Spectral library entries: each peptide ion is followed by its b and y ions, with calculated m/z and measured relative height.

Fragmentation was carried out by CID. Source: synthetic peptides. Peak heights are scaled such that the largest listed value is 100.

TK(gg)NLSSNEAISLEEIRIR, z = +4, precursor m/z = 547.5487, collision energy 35
272.496 3 y6 3+
279.198 1 y4 2+
286.164 1 b4 2+
329.680 4 b5 2+
344.193 4 b2
373.196 2 b6 2+
376.896 5 y9 3+
408.240 4 y6 2+
430.217 4 b7 2+
443.589 1 y11 3+
444.304 1 y3
458.236 2 b3
464.782 7 y7 2+
481.604 14 y12 3+
494.738 33 b8 2+
508.298 95 y8 2+
510.614 19 y13 3+
530.257 16 b9 2+
564.840 100 y9 2+
571.320 7 b4
577.320 2 y15 3+
586.799 8 b10 2+
600.359 51 y10 2+
615.334 4 y16 3+
630.315 2 b11 2+
633.997 1 b16 3+
658.352 10 b5
664.880 22 y11 2+
671.692 1 b17 3+
686.431 4 y5
686.857 3 b12 2+
696.047 2 y17 3+
721.902 9 y12 2+
745.384 4 b6
765.418 12 y13 2+
808.934 4 y14 2+
859.427 2 b7
1043.566 1 y17 2+
1059.506 1 b9

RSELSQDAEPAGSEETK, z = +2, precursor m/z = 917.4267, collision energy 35
373.183 3 b3
377.203 2 y3
486.267 3 b4
506.246 2 y4
573.299 2 b5
593.278 3 y5
650.299 11 y6
701.358 6 b6
721.336 3 y7
816.385 56 b7
818.389 68 y8
844.374 2 b16 2+
887.422 14 b8
947.432 3 y9
1016.464 100 b9
1018.469 41 y10
1113.517 2 b10
1133.496 5 y11
1184.554 16 b11
1241.576 7 b12
1328.608 4 b13
1348.586 3 y13
1457.650 10 b14
1461.670 4 y14
1586.693 20 b15
1687.741 5 b16

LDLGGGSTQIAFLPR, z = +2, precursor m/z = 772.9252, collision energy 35
272.172 52 y2
342.202 3 b3
385.256 91 y3
399.224 4 b4
456.245 4 b5
473.279 2 y8 2+
513.267 6 b6
516.795 1 y9 2+
532.324 68 y4
545.306 1 y10 2+
573.817 3 y11 2+
600.299 8 b7
602.328 14 y12 2+
603.361 100 y5
658.870 81 y13 2+
701.346 9 b8
716.445 56 y6
829.405 21 b9
844.504 28 y7
942.489 35 b10
945.552 34 y8
1013.526 36 b11
1032.584 27 y9
1089.605 20 y10
1146.627 29 y11
1160.595 69 b12
1203.648 29 y12
1273.679 57 b13
1316.732 3 y13
1370.731 3 b14

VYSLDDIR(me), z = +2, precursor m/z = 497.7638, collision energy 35
189.135 2 y1
263.139 31 b2
302.219 15 y2
350.171 8 b3
366.698 1 y6 2+
417.246 5 y3
448.230 4 y7 2+
463.255 3 b4
532.273 14 y4
578.282 2 b5
645.357 10 y5
693.309 8 b6
732.389 100 y6
895.452 4 y7